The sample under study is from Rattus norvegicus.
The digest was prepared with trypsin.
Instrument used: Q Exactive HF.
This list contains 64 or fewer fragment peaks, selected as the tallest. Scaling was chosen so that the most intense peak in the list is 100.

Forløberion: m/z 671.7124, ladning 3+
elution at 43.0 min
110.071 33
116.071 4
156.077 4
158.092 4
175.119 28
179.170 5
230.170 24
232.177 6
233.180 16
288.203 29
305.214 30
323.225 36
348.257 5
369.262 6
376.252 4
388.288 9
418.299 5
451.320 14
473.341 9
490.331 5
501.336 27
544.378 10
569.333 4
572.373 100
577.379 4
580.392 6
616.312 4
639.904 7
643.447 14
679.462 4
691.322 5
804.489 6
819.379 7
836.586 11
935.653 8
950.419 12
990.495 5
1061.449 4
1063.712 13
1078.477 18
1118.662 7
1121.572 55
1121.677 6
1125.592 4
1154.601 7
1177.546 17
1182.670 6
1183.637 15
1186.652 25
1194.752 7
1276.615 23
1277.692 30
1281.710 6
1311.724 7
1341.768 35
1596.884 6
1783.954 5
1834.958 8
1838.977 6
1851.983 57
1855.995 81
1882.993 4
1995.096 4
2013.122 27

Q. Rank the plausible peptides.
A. (tmtpro)-K(tmtpro)VVQMQC(cam)NLER
How sure: secure, 99%

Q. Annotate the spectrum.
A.
  175.12 y1
  691.32 y5
  819.38 y6
  950.42 y7
  1078.48 y8
  1177.55 y9
  1276.62 y10
  369.26 b1^2
  836.59 b2
  935.65 b3
  1063.71 b4
  1194.75 b5
  1596.88 b8
  158.09 y1-17
  1061.45 y8-17
  2013.12 prec
  305.21 cleaved tag

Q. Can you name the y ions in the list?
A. y1, y5, y6, y7, y8, y9 and y10.

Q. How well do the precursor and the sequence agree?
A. Against the calculated m/z of 671.7125, the error is -0.1 ppm.

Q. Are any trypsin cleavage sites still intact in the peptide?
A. Yes, 1; the enzyme did not cut after K1.